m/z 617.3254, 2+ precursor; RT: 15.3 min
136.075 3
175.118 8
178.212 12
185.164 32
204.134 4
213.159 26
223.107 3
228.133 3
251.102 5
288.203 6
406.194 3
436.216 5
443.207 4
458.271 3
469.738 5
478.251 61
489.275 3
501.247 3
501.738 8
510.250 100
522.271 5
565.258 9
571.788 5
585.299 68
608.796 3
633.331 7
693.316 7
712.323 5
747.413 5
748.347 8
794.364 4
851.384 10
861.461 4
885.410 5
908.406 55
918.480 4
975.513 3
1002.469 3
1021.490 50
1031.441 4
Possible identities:
- LVIGGTQESSSR 0.99
Elemental formula: C50H88N16O20 | Theoretical neutral mass: 1232.6361 Da | Matched intensity: 37% | Backbone bonds with an ion: 8 of 11 | Residues the ladder does not order: L1-V2
Peak labels: y9 at 908.406 | y10 at 1021.490 | a2 at 185.164 | b2 at 213.159 | y8 at 851.384 | y5 at 565.258 | y1 at 175.118 | y6 at 693.316 | y4 at 436.216 | y7 at 794.364 | int IGG at 228.133

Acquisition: The study covers Homo sapiens and Rattus norvegicus. The study asks whether O-GlcNAcylation regulates stress granule formation in cardiomyocytes through the stress granule scaffold G3BP1. EGFP-tagged human G3BP1 was expressed in rat H9c2 cardiac cells, affinity purified, and the gel band was analysed by LC-MS/MS to map O-GlcNAc sites. Sample conditions: strain: H9c2; material: cardiomyoblast cells, GFP-Trap eluate gel band; genotype: overexpression of human EGFP-G3BP1 (adenovirus); dose: MOI 50; time: 24 h after transduction; medium: DMEM with 10% fetal bovine serum; extract: GFP-Trap pull-down, in-gel trypsin digest; fraction: gel bands a-b (~79 kDa doublet). Cleaved with trypsin. Fragmentation was carried out by HCD, with Orbitrap Fusion Lumos as the instrument.